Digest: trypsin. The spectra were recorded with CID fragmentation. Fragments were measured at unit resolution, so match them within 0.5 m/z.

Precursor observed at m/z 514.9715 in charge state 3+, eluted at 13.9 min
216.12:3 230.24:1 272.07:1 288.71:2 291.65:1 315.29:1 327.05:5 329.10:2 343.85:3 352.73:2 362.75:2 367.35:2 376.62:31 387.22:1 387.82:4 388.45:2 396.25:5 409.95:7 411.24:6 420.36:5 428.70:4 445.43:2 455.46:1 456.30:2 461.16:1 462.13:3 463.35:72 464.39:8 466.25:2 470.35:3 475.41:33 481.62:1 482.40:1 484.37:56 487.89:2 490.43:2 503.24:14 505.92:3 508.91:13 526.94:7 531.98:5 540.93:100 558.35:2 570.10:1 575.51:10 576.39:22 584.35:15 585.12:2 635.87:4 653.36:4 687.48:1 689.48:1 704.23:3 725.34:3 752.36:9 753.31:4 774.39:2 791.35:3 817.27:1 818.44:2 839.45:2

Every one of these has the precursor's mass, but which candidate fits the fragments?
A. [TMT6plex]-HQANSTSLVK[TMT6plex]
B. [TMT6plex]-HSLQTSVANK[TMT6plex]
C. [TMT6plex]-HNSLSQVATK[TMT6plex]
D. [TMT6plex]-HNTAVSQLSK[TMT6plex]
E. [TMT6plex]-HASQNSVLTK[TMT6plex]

D, sequence [TMT6plex]-HNTAVSQLSK[TMT6plex]. b and y ion matches: 5 for A, 5 for B, 7 for C, 21 for D and 8 for E.

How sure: firm, 99%
Peak annotations: 352.73: y4++; 376.62: b5++; 396.25: y5++; 420.36: b6++; 463.35: y2; 464.39: y2 isotope; 475.41: b7-H2O++; 484.37: b7++; 508.91: p-H2O+++; 540.93: b8++; 558.35: y3-H2O; 575.51: b9-H2O++; 576.39: y3; 584.35: b9++; 653.36: b4; 752.36: b5; 753.31: b5 isotope